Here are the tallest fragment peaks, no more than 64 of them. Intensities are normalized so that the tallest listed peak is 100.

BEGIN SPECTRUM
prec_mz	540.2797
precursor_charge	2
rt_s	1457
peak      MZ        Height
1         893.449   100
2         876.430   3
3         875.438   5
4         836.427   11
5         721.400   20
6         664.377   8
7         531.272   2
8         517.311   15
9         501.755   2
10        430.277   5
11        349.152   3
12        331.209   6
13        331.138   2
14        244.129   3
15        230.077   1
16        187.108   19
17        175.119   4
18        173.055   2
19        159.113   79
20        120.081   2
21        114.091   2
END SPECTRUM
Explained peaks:
y1: 175.119
y3: 331.209
y4: 430.277
y5: 517.311
y6: 664.377
y7: 721.400
y8: 836.427
y9: 893.449
b2: 187.108
b3: 244.129
y9-18: 875.438
y9-17: 876.430
a2: 159.113
prec-18(2+): 531.272
internal GN[+0.9840]: 173.055
internal GN[+0.9840]G: 230.077
imm F: 120.081
Top hit: SVGN[+0.9840]GFSVGVR
Est. probability: 99%
Mods: deamidation on N4; Calculated mass: 1078.5407 Da; Mass error: +3.8 ppm; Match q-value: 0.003; From protein: OmpA/MotB domain protein (Celly_1243, F0RGP2); Location: 80-90; Organism: Cellulophaga lytica

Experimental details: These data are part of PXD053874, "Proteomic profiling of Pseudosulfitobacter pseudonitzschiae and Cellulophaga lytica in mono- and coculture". The study's record names Cellulophaga lytica and Pseudosulfitobacter pseudonitzschiae. Sample conditions: material: cells from agar colonies; medium: RMAR agar (1.2% agar). The protease here was trypsin. Tandem mass spectra were obtained on Orbitrap Exploris 480 by means of HCD fragmentation.